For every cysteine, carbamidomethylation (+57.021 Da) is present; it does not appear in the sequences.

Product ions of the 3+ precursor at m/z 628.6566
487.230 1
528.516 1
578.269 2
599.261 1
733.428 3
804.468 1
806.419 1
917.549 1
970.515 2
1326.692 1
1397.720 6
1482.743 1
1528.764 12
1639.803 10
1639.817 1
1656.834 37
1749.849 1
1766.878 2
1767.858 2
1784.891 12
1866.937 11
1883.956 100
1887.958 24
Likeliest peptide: VQQMAEQVHTLK[hydroxyisobutyryl]EEK
Assignment confidence: very weak
Assignments:
y7: 970.52
y10 +EQV: 1326.69
y11 +A: 1397.72
y12 +M: 1528.76
y13 +Q: 1656.83
y14 +Q: 1784.89
b4: 487.23
y13-NH3: 1639.80
y14-H2O: 1766.88
y14-NH3: 1767.86
precursor: 1883.96

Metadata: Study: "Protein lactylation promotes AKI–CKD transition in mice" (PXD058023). Biological source: Mus musculus. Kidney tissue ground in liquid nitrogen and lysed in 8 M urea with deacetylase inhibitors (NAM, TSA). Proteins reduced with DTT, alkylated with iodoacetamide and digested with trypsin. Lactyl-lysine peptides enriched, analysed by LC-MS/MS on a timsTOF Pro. The sample was digested using trypsin. Instrument used: timsTOF Pro. Fragments with a clear isotope pattern were recalculated as singly charged ions.